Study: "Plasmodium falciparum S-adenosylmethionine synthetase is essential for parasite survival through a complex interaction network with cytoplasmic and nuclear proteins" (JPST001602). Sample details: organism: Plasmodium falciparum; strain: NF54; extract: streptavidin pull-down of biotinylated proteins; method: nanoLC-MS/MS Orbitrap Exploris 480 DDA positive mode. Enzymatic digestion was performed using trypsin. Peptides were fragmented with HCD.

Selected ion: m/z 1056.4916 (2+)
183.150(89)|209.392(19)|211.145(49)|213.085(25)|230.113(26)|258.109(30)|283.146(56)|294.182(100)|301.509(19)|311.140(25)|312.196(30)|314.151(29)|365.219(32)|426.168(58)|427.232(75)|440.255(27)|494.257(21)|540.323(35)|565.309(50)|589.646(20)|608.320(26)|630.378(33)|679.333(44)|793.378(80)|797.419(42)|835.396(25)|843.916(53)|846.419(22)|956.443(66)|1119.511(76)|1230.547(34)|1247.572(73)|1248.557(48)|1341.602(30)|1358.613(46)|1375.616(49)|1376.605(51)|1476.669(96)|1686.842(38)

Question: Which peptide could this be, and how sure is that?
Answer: YFDPLTQQYYNNAEAFK - confident, 99%

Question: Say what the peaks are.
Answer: 183.150 [internal PL-CO], 211.145 [internal PL], 213.085 [internal DP], 230.113 [internal TQ], 283.146 [a_2], 294.182 [y_2], 311.140 [b_2], 365.219 [y_3], 426.168 [b_3], 494.257 [y_4], 565.309 [y_5], 679.333 [y_6], 793.378 [y_7], 835.396 [y_14-NH3^2+], 843.916 [y_14^2+], 956.443 [y_8], 1119.511 [y_9], 1230.547 [y_10-NH3], 1247.572 [y_10], 1358.613 [y_11-NH3], 1375.616 [y_11], 1476.669 [y_12], 1686.842 [y_14]

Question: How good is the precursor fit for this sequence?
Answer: Computed m/z 1056.4891, giving +2.4 ppm error.